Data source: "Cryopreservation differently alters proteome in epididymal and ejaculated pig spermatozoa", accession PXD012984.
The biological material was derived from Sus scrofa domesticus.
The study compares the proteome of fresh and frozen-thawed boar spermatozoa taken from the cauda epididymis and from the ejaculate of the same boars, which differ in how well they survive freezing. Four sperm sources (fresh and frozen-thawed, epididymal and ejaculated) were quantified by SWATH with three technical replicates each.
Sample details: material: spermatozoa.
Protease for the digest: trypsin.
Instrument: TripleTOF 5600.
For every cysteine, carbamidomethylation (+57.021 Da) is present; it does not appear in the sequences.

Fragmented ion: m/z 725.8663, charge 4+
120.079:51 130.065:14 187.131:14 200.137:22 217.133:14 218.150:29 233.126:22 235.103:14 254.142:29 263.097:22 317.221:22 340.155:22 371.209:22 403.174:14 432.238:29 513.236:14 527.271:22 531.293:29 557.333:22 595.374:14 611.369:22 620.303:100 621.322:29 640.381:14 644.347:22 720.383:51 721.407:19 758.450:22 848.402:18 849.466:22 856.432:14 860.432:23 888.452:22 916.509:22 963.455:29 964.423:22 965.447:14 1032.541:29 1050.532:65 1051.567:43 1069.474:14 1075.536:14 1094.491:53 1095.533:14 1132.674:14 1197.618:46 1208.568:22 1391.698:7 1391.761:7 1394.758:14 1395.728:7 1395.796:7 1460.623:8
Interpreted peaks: 120.079 is F immonium, 218.150 is y2+, 317.221 is y3+, 371.209 is b7-H2O++, 432.238 is y4+, 557.333 is b5+, 620.303 is y6+, 848.402 is y8+, 963.455 is y9+, 1032.541 is b10-H2O+, 1050.532 is b10+, 1094.491 is y10+, 1197.618 is b11+
Hits: {"KLDSLTTSFGFPVGAATLMDEVGMDVAK": "90%"}
Theoretical neutral mass: 2899.4347 Da | Intensity explained: 40% | Backbone bonds with an ion: 10 of 27 | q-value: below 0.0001 | Order taken from the database: K1-L5, T6-G10, P12-L18, E21-V22, G23-M24, A27-K28